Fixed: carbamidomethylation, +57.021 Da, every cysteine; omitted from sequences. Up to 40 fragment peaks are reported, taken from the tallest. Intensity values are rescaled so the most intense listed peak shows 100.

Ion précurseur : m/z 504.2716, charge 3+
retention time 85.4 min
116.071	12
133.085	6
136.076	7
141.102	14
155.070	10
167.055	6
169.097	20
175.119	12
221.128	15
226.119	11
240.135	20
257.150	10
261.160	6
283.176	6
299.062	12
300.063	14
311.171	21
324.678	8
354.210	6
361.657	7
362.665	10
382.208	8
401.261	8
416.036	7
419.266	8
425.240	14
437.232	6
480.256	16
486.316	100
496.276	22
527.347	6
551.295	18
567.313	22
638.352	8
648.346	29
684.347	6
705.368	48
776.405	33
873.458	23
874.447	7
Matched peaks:
| m/z | ion |
|---|---|
| 175.119 | y1 |
| 480.256 | y4 |
| 551.295 | y5 |
| 648.346 | y6 |
| 324.678 | y6^2 |
| 705.368 | y7 |
| 776.405 | y8 |
| 873.458 | y9 |
| 437.232 | y9^2 |
| 257.150 | b2 |
| 425.240 | b4 |
| 496.276 | b5 |
| 567.313 | b6 |
| 638.352 | b7 |
| 116.071 | a1 |
| 141.102 | internal PA-CO |
| 169.097 | internal PA |
| 226.119 | internal PAG |
| 240.135 | internal PAA |
| 311.171 | internal PAAA |
| 382.208 | internal PAAAA |
Peptide: [+28.0313]-DLPAAAAPAGPASFAR
Conf.: 90%
Competing matches: n/a
Molecular formula: C68H107N19O20
Monoisotopic mass: 1509.7940 Da
Precursor mass error: -0.7 ppm
Share of listed intensity explained: 60%
Bonds covered: 11 of 15
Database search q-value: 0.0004
Neutral mass: 1509.793 Da
Order not shown by the fragments: D1-L2, P3-A4, S13-A15

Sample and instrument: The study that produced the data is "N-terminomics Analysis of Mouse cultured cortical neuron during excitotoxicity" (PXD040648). The sample under study is from Mus musculus. Sample conditions: strain: C57BL/6; material: primary cortical neurons (embryonic, 7 days in vitro); medium: neurobasal medium with B27; extract: N-terminal peptide enrichment (TAILS); fraction: fraction 1. For digestion, trypsin was used. Data were collected with HCD fragmentation on LTQ Orbitrap.